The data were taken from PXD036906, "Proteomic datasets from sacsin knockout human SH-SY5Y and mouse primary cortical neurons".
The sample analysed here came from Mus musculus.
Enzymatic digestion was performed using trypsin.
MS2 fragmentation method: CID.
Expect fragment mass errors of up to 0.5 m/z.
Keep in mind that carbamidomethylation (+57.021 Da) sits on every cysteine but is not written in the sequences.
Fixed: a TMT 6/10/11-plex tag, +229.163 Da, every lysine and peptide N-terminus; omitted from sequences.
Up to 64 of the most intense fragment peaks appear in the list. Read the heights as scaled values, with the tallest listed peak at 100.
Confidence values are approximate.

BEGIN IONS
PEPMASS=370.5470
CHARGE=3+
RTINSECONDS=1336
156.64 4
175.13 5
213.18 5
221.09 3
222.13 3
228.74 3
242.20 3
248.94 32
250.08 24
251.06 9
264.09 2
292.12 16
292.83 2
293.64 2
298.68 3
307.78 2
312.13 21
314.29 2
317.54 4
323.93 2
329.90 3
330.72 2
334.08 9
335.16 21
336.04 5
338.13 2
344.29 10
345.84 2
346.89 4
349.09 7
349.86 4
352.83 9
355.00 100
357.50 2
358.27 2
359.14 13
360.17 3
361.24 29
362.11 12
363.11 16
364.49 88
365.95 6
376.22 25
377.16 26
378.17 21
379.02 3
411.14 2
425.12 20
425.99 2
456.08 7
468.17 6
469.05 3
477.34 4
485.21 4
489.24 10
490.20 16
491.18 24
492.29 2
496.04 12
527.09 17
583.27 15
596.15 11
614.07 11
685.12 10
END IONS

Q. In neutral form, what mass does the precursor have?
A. Taking the proton mass 1.00728 off the m/z and then multiplying by 3 gives 1108.619 Da.

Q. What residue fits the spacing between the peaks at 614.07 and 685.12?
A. The residue mass of alanine (A) is 71.04, which matches the gap of 71.05.

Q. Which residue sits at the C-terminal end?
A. Residue: arginine (R).

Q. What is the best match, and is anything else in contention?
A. EPASALHR
Reliability: 99%

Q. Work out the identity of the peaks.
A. 248.94 [y4(2+)]; 292.12 [y5(2+)]; 312.13 [y2]; 334.08 [b5-18(2+)]; 359.14 [b1]; 360.17 [b1 iso1]; 364.49 [p-18(3+)]; 376.22 [y7(2+)]; 425.12 [y3]; 425.99 [y3 iso1]; 456.08 [b2]; 468.17 [b7(2+)]; 496.04 [y4]; 527.09 [b3]; 583.27 [y5]; 596.15 [b4-18]; 614.07 [b4]; 685.12 [b5]

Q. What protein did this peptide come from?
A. Pleckstrin homology domain-containing family A member 3 (Plekha3, Q9ERS4), residues 227 to 234.

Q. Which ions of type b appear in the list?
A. b1, b2, b3, b4, b5 and b7.

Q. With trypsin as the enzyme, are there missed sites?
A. No.